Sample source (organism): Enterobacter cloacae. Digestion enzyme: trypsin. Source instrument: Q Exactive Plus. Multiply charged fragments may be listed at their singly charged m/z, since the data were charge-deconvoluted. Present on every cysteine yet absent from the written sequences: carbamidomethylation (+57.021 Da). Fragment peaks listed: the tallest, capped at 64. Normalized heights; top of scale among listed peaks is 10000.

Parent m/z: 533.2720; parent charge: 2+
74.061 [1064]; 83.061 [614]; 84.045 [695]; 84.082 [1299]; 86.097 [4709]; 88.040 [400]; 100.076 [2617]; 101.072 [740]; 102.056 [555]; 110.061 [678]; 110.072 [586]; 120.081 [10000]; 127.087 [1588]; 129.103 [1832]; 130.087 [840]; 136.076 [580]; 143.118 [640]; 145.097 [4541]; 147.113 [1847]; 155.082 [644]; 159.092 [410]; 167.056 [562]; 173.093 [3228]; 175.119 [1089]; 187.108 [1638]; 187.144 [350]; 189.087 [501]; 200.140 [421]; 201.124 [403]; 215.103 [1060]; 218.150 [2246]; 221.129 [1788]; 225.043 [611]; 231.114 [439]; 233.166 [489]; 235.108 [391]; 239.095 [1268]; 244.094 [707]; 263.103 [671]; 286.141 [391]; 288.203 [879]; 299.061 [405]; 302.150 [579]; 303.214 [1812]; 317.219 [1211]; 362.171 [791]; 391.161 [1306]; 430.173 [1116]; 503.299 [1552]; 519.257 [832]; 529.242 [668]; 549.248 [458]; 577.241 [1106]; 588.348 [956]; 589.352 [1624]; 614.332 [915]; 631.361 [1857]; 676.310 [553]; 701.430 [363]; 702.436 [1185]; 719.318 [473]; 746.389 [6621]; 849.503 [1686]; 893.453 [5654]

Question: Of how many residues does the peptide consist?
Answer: Residues: 9.

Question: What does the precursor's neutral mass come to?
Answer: By the relation M = (m/z − 1.00728) × 2, M is 1064.529 Da.

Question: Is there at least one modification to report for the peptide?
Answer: No, there is none to report.

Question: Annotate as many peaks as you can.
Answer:
- y1 +K, 147.113
- y2 +A, 218.150
- y3 +V, 317.219
- y4 +W, 503.299
- y5 +Q, 631.361
- y6 +D, 746.389
- y7 +F, 893.453
- b2 +AT, 173.093
- y1-H2O, 129.103
- y1-NH3, 130.087
- y2-H2O, 200.140
- y2-NH3, 201.124
- y5-NH3, 614.332
- b2-H2O, 155.082
- b3-H2O, 302.150
- a2, 145.097
- internal FD-CO, 235.108
- internal DQ, 244.094
- internal FD, 263.103
- internal FDQ, 391.161
- internal DQW, 430.173
- internal DQWV, 529.242
- internal FDQW, 577.241
- immonium T, 74.061
- immonium Q-NH3, 84.045
- immonium K-NH3, 84.082
- immonium D, 88.040
- immonium Q, 101.072
- immonium F, 120.081
- immonium W, 159.092

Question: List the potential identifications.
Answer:
1. ATFDQWVAK (prob. 0.99)

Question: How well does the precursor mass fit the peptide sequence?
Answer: The m/z calculates to 533.2718, so the error is +0.3 ppm.

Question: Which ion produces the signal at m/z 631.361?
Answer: Peak at m/z 631.361, assigned y5: the last 5 residues (QWVAK), charge 1+.

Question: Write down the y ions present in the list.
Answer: y1, y2, y3, y4, y5, y6 and y7.

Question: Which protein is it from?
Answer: Ubiquinol oxidase subunit 2 (cyoA, A0A7H8UJZ9), residues 229 to 237.